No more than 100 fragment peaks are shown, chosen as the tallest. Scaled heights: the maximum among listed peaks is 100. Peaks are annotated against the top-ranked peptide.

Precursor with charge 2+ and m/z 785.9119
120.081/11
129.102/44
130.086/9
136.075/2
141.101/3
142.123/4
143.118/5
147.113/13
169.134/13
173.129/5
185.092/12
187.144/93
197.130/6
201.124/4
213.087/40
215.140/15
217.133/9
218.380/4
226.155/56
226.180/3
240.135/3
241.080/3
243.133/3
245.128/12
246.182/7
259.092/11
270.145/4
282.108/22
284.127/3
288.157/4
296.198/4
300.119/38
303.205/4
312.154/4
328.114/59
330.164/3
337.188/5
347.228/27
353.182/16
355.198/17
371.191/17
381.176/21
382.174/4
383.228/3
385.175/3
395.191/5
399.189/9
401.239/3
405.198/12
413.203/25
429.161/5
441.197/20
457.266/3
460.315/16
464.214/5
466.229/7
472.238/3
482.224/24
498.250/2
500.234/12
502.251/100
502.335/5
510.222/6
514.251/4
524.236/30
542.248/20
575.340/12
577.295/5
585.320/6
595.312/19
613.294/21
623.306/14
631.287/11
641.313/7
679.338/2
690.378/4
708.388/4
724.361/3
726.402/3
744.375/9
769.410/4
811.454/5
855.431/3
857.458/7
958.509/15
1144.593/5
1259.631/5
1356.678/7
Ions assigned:
405.198  y3
502.251  y4
631.287  y5
744.375  y6
857.458  y7
958.509  y8
1144.593  y10
1259.631  y11
1356.678  y12
215.140  b2
514.251  b5
259.092  y2-H2O
197.130  b2-H2O
595.312  b6-H2O
187.144  a2
270.145  internal-SVT-H2O
282.108  internal-PDS-H2O
288.157  internal-SVT
300.119  internal-PDS
337.188  internal-EPK-H2O
355.198  internal-EPK
399.189  internal-PDSV
401.239  internal-SVTI
413.203  internal-LPDS
457.266  internal-TIIE
500.234  internal-PDSVT
Proposed sequence: TLPDSVTIIEPKEE
Estimated confidence: high
Formula: C69H115N15O26; Error: -2.9 ppm; Share of listed intensity explained: 41%; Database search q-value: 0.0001; Precursor neutral mass: 1569.809 Da

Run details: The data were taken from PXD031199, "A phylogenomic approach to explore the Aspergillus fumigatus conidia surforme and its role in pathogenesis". The sample: material: conidial surface peptides (trypsin shaving); medium: potato dextrose agar. The protein sample was treated with trypsin for digestion. The instrument used was Q Exactive HF.